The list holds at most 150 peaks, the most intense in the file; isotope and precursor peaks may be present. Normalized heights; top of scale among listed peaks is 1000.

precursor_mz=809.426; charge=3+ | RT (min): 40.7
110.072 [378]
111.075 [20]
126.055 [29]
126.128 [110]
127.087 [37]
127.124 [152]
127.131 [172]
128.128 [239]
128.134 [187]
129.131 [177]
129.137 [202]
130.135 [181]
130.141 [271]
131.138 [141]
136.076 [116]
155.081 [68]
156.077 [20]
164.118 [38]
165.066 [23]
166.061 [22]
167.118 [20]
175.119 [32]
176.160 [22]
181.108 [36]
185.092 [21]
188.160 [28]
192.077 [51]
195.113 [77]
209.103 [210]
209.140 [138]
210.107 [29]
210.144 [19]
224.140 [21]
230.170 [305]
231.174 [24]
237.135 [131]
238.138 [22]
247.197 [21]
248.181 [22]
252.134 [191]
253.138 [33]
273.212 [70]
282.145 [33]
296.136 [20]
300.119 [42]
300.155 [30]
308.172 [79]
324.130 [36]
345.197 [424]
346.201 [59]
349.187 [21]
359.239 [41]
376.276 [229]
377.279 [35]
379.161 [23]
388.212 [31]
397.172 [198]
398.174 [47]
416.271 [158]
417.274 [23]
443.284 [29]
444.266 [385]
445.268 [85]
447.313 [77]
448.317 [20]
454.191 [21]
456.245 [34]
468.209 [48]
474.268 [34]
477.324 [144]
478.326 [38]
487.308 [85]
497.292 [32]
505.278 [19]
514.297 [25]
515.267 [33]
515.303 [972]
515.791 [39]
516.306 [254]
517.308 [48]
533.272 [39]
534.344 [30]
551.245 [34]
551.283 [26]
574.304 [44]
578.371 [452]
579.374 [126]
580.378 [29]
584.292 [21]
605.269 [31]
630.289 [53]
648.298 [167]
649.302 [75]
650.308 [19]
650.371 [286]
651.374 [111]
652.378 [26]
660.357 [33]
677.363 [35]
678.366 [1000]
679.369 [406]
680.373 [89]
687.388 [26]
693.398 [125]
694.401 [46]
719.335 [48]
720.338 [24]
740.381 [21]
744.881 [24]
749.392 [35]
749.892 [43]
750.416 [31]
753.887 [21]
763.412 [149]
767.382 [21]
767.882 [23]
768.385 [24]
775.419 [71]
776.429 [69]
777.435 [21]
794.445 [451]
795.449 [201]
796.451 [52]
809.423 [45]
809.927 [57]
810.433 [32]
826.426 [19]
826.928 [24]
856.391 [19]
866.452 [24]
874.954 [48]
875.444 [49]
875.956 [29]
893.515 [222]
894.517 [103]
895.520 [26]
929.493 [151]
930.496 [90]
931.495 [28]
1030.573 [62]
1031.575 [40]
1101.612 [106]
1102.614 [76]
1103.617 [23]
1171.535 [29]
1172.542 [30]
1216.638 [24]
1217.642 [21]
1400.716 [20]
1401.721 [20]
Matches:
1. (tmt)-DVAYPPGPPSN(deam)AHVTDTTK(tmt) (prob. 99%)
Calculated mass: 2425.2531 Da
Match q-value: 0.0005
Protein match: Titin (Ttn, A2ASS6)
Protein positions: 22457-22475
Order not fixed by the main ion series: P6-G7, P9-S10
Peak assignments: 376.28 is y1 | 477.32 is y2 | 578.37 is y3 | 693.40 is y4 | 794.45 is y5 | 893.52 is y6 | 1030.57 is y7 | 515.79 is y7^2+ | 1101.61 is y8 | 1216.64 is y9 | 1400.72 is y11 | 749.39 is y12^2+ | 826.43 is y14^2+ | 874.95 is y15^2+ | 345.20 is b1 | 444.27 is b2 | 515.30 is b3 | 678.37 is b4 | 775.42 is b5 | 929.49 is b7 | 767.38 is b13^2+ | 740.38 is y12-H2O^2+ | 497.29 is b3-H2O | 660.36 is b4-H2O | 416.27 is a2 | 487.31 is a3 | 650.37 is a4 | 809.42 is p^3+ | 127.09 is PG-CO internal | 155.08 is PG internal | 167.12 is PP-CO internal | 181.11 is AH-CO internal | 185.09 is PS internal | 195.11 is PP internal | 209.10 is AH internal | 209.14 is HV-CO internal | 237.14 is HV internal | 252.13 is PPG internal | 282.15 is PPS internal | 300.12 is PSN(deam) internal | 308.17 is AHV internal | 324.13 is N(deam)AH internal | 349.19 is PPGP internal | 397.17 is PPSN(deam) internal | 468.21 is PPSN(deam)A internal | 533.27 is PPGPPS internal | 551.25 is PGPPSN(deam) internal | 605.27 is PPSN(deam)AH internal | 110.07 is imm. H | 136.08 is imm. Y | 230.17 is tag ion | 126.13 is reporter ion | 127.12 is reporter ion | 127.13 is reporter ion | 128.13 is reporter ion | 128.13 is reporter ion | 129.13 is reporter ion | 129.14 is reporter ion | 130.14 is reporter ion | 130.14 is reporter ion | 131.14 is reporter ion | 111.08 is imm. H iso1 | 210.11 is AH internal iso1 | 210.14 is HV-CO internal iso1 | 231.17 is tag ion iso1 | 238.14 is HV internal iso1 | 253.14 is PPG internal iso1 | 346.20 is b1 iso1 | 377.28 is y1 iso1 | 398.17 is PPSN(deam) internal iso1 | 417.27 is a2 iso1 | 445.27 is b2 iso1 | 478.33 is y2 iso1 | 516.31 is b3 iso1 | 517.31 is b3 iso2 | 579.37 is y3 iso1 | 580.38 is y3 iso2 | 651.37 is a4 iso1 | 652.38 is a4 iso2 | 679.37 is b4 iso1 | 680.37 is b4 iso2 | 694.40 is y4 iso1 | 749.89 is y12^2+ iso1 | 767.88 is b13^2+ iso1 | 768.39 is b13^2+ iso2 | 776.43 is b5 iso1 | 777.44 is b5 iso2 | 795.45 is y5 iso1 | 796.45 is y5 iso2 | 826.93 is y14^2+ iso1 | 894.52 is y6 iso1 | 895.52 is y6 iso2 | 930.50 is b7 iso1 | 931.50 is b7 iso2 | 1031.58 is y7 iso1 | 1102.61 is y8 iso1 | 1103.62 is y8 iso2 | 1217.64 is y9 iso1 | 1401.72 is y11 iso1

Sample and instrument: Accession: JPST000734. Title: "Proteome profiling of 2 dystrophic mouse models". The sample under study is from Mus musculus. Conditions of this sample: strain: C57BL/6 background; material: tibialis anterior muscle; health: mixed: healthy and Duchenne muscular dystrophy models; time: 16 weeks of age; multiplexed genotypes: wild type, mdx, mdx52 (3 mice each); fraction: IEF fraction 23. For digestion, trypsin was used. Spectra were recorded on Q Exactive using HCD fragmentation.